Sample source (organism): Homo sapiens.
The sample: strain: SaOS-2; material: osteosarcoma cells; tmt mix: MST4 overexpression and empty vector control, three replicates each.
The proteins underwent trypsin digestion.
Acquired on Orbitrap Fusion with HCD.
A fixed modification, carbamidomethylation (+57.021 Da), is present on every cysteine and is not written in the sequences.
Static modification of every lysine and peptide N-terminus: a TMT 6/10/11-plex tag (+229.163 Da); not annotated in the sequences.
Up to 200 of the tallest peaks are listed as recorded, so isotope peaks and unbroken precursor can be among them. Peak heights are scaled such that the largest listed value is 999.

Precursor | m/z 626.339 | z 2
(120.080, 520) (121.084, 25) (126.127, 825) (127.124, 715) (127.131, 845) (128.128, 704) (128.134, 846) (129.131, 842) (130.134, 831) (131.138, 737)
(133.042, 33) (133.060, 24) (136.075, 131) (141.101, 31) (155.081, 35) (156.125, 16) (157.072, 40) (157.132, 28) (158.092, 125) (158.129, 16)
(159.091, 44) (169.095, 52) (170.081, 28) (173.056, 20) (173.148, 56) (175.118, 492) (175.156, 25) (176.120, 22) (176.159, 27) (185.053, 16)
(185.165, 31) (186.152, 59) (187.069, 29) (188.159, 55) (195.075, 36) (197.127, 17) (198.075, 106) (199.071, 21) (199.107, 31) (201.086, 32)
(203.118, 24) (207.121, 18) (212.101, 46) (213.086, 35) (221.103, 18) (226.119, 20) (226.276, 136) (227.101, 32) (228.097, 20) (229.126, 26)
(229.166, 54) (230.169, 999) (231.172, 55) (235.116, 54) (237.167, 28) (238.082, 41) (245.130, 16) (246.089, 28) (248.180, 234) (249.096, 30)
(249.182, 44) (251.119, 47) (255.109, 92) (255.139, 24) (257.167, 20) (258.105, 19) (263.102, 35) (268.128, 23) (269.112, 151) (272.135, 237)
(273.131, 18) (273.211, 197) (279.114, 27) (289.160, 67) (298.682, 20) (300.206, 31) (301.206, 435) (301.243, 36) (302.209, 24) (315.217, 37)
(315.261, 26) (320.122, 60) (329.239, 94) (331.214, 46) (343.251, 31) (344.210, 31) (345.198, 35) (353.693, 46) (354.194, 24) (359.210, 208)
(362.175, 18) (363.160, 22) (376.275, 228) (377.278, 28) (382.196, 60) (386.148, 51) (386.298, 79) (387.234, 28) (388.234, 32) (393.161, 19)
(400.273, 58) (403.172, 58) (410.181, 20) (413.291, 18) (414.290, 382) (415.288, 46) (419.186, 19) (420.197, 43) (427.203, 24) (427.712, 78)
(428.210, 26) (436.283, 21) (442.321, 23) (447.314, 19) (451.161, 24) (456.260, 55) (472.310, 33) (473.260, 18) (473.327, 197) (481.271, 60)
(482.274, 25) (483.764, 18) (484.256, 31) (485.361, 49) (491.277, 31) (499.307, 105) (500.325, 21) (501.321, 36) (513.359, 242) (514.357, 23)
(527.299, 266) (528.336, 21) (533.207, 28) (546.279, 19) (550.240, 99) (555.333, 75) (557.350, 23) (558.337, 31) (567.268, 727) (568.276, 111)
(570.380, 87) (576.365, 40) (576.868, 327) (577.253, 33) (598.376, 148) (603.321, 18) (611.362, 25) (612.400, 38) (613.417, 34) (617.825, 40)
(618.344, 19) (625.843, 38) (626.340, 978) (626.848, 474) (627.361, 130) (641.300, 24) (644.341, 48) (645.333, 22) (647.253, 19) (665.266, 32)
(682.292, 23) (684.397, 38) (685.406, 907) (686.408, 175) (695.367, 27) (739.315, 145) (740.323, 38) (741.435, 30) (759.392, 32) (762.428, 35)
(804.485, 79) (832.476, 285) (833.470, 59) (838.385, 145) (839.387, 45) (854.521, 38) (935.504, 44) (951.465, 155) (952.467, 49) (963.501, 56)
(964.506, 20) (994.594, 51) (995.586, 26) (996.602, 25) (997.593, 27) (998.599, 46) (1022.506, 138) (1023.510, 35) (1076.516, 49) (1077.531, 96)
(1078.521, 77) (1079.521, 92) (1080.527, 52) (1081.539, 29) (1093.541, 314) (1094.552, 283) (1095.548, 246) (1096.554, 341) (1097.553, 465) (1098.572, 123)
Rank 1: ALVGDFMNR
Probability: 99%
Formula: C52[13C]4H91N14[15N]O15S; Monoisotopic mass: 1250.6644 Da; Bond coverage: 8 of 8; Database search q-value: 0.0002; Order not fixed by the main ion series: none
Marked peaks:
- 230.169: whole tag
- 626.340: p++
- 685.406: b5
- 128.134: reporter
- 127.131: reporter
- 129.131: reporter
- 130.134: reporter
- 126.127: reporter
- 131.138: reporter
- 567.268: y4
- 127.124: reporter
- 128.128: reporter
- 120.080: Imm-F
- 175.118: y1
- 301.206: b1
- 414.290: b2
- 832.476: b6
- 513.359: b3
- 272.135: y2-NH3
- 273.211: a1
- 686.408: b5 isotope
- 951.465: y8
- 739.315: y6
- 838.385: y7
- 158.092: y1-NH3
- 568.276: y4 isotope
- 550.240: y4-NH3
- 570.380: b4
- 386.298: a2
- 289.160: y2
- 320.122: int GDF
- 403.172: y3-NH3
- 963.501: b7
- 231.172: whole tag isotope
- 952.467: y8 isotope
- 485.361: a3
- 251.119: int FM-CO
- 839.387: y7 isotope
- 420.197: y3
- 617.825: p-NH3++
- 740.323: y6 isotope
- 263.102: int DF
- 665.266: y5-NH3
- 246.089: int MN
- 279.114: int FM
- 121.084: Imm-F isotope
- 451.161: int GDFM
- 302.209: b1 isotope
- 514.357: b3 isotope
- 682.292: y5
- 176.120: y1 isotope
- 964.506: b7 isotope
- 173.056: int GD
- 393.161: int FMN